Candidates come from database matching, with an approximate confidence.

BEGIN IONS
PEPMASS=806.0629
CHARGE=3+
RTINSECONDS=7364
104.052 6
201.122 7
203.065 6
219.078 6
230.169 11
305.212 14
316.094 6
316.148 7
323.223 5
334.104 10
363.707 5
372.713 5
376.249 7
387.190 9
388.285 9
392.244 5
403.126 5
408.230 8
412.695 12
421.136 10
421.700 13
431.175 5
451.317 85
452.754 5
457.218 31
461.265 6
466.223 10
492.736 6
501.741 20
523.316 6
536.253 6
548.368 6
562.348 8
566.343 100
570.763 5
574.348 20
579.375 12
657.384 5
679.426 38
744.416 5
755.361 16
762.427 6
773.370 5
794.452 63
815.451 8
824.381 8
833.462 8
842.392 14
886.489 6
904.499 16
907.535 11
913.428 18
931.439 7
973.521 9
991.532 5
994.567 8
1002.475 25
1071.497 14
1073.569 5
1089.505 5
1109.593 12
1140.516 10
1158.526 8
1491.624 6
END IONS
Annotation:
- 104.05: M immonium
- 201.12: int. SL
- 203.07: int. DS
- 219.08: int. SM
- 305.21: intact tag
- 316.09: int. SMD-H2O
- 316.15: int. DSL
- 334.10: int. SMD
- 392.24: b1
- 421.14: int. SSMD
- 431.18: int. DSLD
- 451.32: y1
- 461.27: b2-H3PO4
- 566.34: y2
- 574.35: b3-H3PO4
- 679.43: y3
- 755.36: b4-H2O
- 762.43: b5-H3PO4
- 773.37: b4
- 794.45: y4
- 833.46: b6-H3PO4
- 842.39: b5-H2O
- 904.50: b7-H3PO4
- 907.54: y5
- 913.43: b6-H2O
- 931.44: b6
- 991.53: b8-H3PO4
- 994.57: y6
- 1002.48: b7
- 1071.50: b8-H2O
- 1089.51: b8
- 1109.59: y7
- 1158.53: b9-H2O
- 1491.62: b12-H2O
Candidate peptides: {"(+304.21)-SS(+79.97)ITSAASSMDSLDIDK(+304.21)": "probable"}
Mods: a TMTpro tag on the N-terminus, phosphorylation on S2 and a TMTpro tag on K17 | Calculated monoisotopic mass: 2415.1737 Da | Mass error: -2.8 ppm | Cleavages seen: 12 of 16 | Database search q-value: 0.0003 | Neutral mass: 2415.167 Da

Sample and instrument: TMT-labelled peptides enriched for phosphopeptides (pS/pT/pY), fractionated, analysed by LC-MS with a 180 min gradient. Sample details: fraction: 6. The digestion used trypsin. Peptides were fragmented with HCD.